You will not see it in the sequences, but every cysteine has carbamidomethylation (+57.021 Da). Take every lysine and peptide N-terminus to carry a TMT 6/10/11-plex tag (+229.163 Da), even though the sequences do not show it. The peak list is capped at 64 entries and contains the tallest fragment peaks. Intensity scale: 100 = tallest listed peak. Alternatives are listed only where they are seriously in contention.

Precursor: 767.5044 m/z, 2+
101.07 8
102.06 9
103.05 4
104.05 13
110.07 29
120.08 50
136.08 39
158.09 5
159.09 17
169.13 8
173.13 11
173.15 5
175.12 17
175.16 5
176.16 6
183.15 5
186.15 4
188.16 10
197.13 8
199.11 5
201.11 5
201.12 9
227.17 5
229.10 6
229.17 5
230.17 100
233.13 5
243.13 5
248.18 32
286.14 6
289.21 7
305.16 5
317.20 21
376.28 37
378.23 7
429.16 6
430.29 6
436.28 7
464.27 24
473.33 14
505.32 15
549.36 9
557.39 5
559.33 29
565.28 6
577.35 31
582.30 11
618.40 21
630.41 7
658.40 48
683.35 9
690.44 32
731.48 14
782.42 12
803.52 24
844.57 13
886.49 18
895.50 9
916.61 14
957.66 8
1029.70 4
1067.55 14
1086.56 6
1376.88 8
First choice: SFLLLILEK [0.99]
Calculated mass: 1532.9947 Da | Precursor mass error: -0.3 ppm | Intensity explained: 46% | Source protein: Thyroxine-binding globulin (SERPINA7, Q9TT36) | Residues: 386-394 | Residues the ladder does not order: none
Peak labels:
376.28: y1
505.32: y2
618.40: y3
731.48: y4
844.57: y5
957.66: y6
317.20: b1
464.27: b2
577.35: b3
690.44: b4
803.52: b5
916.61: b6
289.21: a1
436.28: a2
549.36: a3
102.06: Imm-E
120.08: Imm-F
230.17: intact tag

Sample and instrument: The sample analysed here came from Bos taurus. BCA protein assay; 35 µg protein reduced (DTT), alkylated (IAA), acetone-precipitated, trypsin-digested; TMT sixplex labelling with pooled internal standard; DDA LC-MS/MS on Q Exactive. Sample details: material: serum. Proteins were digested with trypsin. Which instrument? Q Exactive.